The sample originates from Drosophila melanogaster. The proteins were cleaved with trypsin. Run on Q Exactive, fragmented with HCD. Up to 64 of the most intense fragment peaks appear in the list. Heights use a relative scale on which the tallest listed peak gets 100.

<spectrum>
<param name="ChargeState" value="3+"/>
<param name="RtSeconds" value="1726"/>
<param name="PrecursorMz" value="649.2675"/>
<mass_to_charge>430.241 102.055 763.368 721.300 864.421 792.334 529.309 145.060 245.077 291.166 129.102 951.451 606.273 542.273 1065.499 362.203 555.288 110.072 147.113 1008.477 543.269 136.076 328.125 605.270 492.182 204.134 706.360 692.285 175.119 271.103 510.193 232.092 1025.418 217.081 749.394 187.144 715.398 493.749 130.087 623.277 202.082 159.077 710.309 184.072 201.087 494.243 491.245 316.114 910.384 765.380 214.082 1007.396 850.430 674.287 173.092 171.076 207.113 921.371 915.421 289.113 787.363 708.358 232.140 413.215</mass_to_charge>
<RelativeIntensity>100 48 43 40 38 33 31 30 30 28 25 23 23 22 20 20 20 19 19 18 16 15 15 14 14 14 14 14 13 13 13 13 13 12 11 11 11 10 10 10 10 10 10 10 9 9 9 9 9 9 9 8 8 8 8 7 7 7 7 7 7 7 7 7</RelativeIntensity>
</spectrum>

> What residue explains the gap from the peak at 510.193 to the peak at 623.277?
gap=113.084; residue=leucine or isoleucine (L/I); residue mass=113.084

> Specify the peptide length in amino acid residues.
18 amino acid residues.

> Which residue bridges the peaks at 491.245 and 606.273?
The residue matching the gap of 115.028 is aspartate (D), residue mass 115.027.

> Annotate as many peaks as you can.
147.113 -> y1 +K, 204.134 -> y2 +G, 291.166 -> y3 +S, 362.203 -> y4 +A, 491.245 -> y5 +E, 606.273 -> y6 +D, 721.300 -> y7 +D, 792.334 -> y8 +A, 921.371 -> y9 +E, 510.193 -> b4, 623.277 -> b5 +I, 710.309 -> b6 +S, 910.384 -> b8 +AE, 1025.418 -> b9 +D, 129.102 -> y1-H2O, 130.087 -> y1-NH3, 173.092 -> y4-NH3++, 492.182 -> b4-H2O, 605.270 -> b5-H2O, 1007.396 -> b9-H2O, 102.055 -> a1, 316.114 -> internal-AED, 110.072 -> imm. H

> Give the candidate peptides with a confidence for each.
EENHISAEDEADDEASGK
ID confidence: 0.99
Also possible: n/a